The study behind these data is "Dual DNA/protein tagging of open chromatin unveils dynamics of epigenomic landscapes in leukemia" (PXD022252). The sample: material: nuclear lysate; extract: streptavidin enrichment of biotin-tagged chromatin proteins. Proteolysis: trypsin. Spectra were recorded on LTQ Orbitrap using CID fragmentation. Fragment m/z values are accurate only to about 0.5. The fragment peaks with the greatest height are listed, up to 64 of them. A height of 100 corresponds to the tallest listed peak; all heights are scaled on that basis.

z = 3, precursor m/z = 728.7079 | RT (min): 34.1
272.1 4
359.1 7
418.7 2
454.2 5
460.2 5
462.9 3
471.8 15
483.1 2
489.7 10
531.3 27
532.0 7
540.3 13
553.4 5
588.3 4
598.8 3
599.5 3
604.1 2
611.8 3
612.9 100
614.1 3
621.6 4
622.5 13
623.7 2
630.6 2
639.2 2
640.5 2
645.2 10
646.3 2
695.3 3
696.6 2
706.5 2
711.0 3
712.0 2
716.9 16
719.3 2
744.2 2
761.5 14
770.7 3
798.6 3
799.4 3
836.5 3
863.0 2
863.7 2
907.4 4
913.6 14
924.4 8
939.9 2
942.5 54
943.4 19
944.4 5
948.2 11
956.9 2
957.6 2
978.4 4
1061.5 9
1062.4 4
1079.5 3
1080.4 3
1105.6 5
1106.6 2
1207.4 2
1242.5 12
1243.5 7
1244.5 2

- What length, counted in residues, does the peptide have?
  The peptide is 19 residues long.

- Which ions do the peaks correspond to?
  272.1: y2, 359.1: y3, 460.2: y4, 471.8: y9++, 489.7: b8++, 531.3: b9-H2O++, 540.3: b9++, 553.4: y10++, 588.3: y5, 612.9: b10-H2O++, 639.2: y12++, 645.2: y6, 646.3: y6 isotope, 695.3: a5, 761.5: b13-H2O++, 907.4: b7, 913.6: b16++, 924.4: y9-H2O, 942.5: y9, 943.4: y9 isotope, 956.9: b17++, 978.4: b8, 1061.5: b9-H2O, 1062.4: b9-H2O isotope, 1079.5: b9, 1105.6: y10, 1106.6: y10 isotope, 1242.5: b10, 1243.5: b10 isotope

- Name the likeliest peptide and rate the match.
  1. (tmt)-GSEGYLAATYPTVGQTSPR: confident

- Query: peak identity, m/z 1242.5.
  The peak at m/z 1242.5 is b10: the first 10 residues (GSEGYLAATY), charge 1+.

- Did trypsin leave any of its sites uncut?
  It has none.

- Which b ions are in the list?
  b7, b8, b9, b10, b16 and b17.